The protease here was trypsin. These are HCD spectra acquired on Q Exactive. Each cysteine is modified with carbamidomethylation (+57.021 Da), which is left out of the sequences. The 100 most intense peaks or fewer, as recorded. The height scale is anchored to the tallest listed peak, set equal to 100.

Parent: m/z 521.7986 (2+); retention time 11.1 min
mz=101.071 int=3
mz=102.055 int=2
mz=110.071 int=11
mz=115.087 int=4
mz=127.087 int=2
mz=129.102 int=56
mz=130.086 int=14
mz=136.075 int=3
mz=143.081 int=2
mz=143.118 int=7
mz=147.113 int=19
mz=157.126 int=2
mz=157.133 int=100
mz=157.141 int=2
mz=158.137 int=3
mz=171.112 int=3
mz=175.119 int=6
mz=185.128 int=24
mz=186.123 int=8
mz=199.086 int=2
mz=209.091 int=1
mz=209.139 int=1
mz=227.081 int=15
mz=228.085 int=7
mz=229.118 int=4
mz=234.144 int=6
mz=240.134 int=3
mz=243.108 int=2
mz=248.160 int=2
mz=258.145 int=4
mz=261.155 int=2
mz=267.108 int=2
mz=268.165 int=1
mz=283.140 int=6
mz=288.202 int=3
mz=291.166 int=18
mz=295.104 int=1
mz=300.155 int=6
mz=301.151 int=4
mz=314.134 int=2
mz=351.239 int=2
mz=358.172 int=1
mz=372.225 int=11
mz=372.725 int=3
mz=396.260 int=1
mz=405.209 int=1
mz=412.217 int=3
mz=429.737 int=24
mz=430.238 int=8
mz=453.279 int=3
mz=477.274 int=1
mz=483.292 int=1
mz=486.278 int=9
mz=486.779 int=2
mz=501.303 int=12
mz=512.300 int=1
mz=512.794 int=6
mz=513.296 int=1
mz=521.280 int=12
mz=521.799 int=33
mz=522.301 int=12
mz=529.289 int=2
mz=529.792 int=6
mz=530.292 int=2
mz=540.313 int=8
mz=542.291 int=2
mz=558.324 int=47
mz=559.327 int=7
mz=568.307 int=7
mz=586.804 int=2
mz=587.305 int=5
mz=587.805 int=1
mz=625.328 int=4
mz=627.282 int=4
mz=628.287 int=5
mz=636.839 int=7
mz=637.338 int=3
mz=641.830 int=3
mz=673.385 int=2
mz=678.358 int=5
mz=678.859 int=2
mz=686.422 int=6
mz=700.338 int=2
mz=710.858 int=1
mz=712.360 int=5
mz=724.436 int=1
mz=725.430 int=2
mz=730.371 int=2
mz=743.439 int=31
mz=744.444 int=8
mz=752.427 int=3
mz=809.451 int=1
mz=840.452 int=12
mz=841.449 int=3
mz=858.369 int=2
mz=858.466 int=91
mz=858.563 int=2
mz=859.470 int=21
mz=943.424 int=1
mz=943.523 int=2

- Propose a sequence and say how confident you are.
    AIDGKGPIGSK 0.99

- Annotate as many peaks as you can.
  y1-H2O 129.102, y1-NH3 130.086, internal IG-CO 143.118, y1 147.113, a2 157.133, a2 M+1 158.137, internal IG 171.112, b2 185.128, internal GK 186.123, internal ID 229.118, y2 234.144, internal IGS-H2O 240.134, internal IGS 258.145, internal GPI 268.165, y3 291.166, b3 300.155, internal DGK 301.151, internal DGKG 358.172, y8(2+) 372.225, y8(2+) M+1 372.725, internal KGPI 396.260, y9(2+) 429.737, y9(2+) M+1 430.238, y10-H2O(2+) 477.274, y5-H2O 483.292, y10(2+) 486.278, y10(2+) M+1 486.779, y5 501.303, parent-H2O(2+) 512.794, parent-H2O(2+) M+1 513.296, parent(2+) 521.799, parent(2+) M+1 522.301, y6-H2O 540.313, b6 542.291, y6 558.324, y6 M+1 559.327, y7 686.422, a8 724.436, y8-H2O 725.430, y8 743.439, y8 M+1 744.444, b8 752.427, b9 809.451, y9-H2O 840.452, y9-H2O M+1 841.449, y9 858.466, y9 M+1 859.470

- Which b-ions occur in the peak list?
  b2, b3, b6, b8 and b9.